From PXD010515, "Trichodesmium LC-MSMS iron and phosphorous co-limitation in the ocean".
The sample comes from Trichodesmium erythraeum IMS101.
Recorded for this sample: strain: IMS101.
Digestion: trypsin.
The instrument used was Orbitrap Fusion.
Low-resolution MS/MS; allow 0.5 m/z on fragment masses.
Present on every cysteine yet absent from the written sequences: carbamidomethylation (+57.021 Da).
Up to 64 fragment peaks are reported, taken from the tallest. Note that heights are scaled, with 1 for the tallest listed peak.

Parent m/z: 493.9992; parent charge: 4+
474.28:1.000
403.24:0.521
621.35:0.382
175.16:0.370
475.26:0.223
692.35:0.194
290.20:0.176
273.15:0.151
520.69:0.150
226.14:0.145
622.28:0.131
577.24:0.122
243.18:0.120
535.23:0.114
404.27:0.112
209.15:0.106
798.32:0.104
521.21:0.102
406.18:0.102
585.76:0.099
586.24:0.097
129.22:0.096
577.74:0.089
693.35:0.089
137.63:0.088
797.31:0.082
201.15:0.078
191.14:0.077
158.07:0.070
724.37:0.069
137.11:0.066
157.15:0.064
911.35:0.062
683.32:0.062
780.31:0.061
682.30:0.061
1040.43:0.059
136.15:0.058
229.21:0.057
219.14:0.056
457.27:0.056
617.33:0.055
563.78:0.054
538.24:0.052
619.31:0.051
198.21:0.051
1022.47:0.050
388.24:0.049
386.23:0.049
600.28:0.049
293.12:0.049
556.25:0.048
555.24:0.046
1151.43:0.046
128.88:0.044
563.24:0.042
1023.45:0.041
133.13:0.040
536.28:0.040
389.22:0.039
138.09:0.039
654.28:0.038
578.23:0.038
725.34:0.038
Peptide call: NKYEFDKDLQAFALDR [0.99]
PTMs: none; Formula: C89H133N23O28; Mass error: -0.7 ppm; Intensity explained: 69%; From protein: Inorganic pyrophosphatase (ppa, Q115M1); Residues the ladder does not order: N1-K2, K7-D8
Interpreted peaks: y4 (474.28), y3 (403.24), y5 (621.35), y1 (175.16), y4 iso1 (475.26), y6 (692.35), y2 (290.20), y2-NH3 (273.15), b8++ (520.69), b2-NH3 (226.14), y5 iso1 (622.28), b9++ (577.24), b2 (243.18), b4 (535.23), y3 iso1 (404.27), b3 (406.18), y6 iso1 (693.35), b6 (797.31), y1-NH3 (158.07), y1-H2O (157.15), b6-NH3 (780.31), b5 (682.30), b8 (1040.43), immonium Y (136.15), y4-NH3 (457.27), b8-H2O (1022.47), b3-H2O (388.24), y3-NH3 (386.23), b4 iso1 (536.28)